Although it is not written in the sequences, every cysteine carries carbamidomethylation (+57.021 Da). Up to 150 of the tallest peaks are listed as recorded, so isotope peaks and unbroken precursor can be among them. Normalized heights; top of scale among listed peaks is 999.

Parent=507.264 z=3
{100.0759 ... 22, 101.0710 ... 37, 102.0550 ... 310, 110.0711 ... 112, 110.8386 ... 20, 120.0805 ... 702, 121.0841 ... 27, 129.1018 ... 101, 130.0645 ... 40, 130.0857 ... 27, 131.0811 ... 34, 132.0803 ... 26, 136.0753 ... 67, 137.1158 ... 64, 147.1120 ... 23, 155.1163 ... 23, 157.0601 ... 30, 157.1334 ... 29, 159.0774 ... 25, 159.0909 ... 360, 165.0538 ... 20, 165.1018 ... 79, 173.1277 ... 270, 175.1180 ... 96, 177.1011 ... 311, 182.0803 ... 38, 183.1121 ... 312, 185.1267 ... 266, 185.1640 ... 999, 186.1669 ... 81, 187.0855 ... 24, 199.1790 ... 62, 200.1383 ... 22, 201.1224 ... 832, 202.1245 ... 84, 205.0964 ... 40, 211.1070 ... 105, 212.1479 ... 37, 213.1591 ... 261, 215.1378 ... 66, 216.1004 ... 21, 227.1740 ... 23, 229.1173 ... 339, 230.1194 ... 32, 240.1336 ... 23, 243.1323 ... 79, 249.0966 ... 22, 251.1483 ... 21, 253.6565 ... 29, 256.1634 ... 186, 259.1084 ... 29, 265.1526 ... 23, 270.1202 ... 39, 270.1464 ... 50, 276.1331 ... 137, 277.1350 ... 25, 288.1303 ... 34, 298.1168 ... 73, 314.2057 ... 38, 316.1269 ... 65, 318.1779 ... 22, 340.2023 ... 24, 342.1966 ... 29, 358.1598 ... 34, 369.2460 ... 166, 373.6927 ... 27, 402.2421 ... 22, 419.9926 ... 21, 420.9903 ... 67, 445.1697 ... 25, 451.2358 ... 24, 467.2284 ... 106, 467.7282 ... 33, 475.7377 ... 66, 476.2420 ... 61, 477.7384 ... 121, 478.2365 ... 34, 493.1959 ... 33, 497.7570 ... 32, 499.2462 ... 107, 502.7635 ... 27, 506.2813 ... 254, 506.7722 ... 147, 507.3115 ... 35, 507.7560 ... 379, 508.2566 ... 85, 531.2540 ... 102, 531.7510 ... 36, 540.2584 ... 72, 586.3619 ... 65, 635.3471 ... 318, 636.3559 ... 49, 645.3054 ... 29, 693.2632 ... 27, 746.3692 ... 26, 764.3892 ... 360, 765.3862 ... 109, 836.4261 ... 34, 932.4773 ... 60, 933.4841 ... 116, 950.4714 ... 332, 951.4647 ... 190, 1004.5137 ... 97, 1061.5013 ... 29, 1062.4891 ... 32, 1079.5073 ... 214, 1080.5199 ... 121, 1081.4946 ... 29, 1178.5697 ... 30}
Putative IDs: {"LVEVEWEEHLAR(+10)": "99%"}
Mods: a heavy SILAC label on R12
Chemical formula: C62[13C]6H104N14[15N]4O21
Calculated monoisotopic mass: 1518.7706 Da
Intensity explained: 55%
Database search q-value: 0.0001
Residues the ladder does not order: L1-V2
Explained peaks:
  102.0550 immonium E
  110.0711 immonium H
  159.0909 immonium W
  185.1267 y1
  185.1640 a2
  186.1669 a2+i
  201.1224 int VE-CO
  202.1245 int VE-CO+i
  211.1070 int VE-H2O
  213.1591 b2
  229.1173 int VE
  230.1194 int VE+i
  251.1483 int HL
  253.6565 y4^2
  256.1634 y2
  298.1168 int EW-H2O
  314.2057 a3
  316.1269 int EW
  318.1779 y5^2
  358.1598 int EVE
  369.2460 y3
  373.6927 y6-H2O^2
  445.1697 int EWE
  467.2284 y7-NH3^2
  467.7282 y7-NH3^2+i
  475.7377 y7^2
  476.2420 y7^2+i
  531.2540 y8-H2O^2
  531.7510 y8-H2O^2+i
  540.2584 y8^2
  635.3471 y5
  636.3559 y5+i
  645.3054 y10-H2O^2
  764.3892 y6
  765.3862 y6+i
  950.4714 y7
  1061.5013 y8-H2O
  1062.4891 y8-NH3
  1079.5073 y8
  1080.5199 y8+i
  1178.5697 y9

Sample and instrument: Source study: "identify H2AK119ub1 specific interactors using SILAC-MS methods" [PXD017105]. The sample under study is from Homo sapiens. Experimental condition: strain: HEK293T; material: nuclear extract pull-down; extract: mononucleosome pull-down, in-gel digest; bait: H2AK119ub1 mononucleosome and unmodified H2A mononucleosome mixed. The proteins were cleaved with trypsin. MS2 spectra: HCD, acquired on Q Exactive.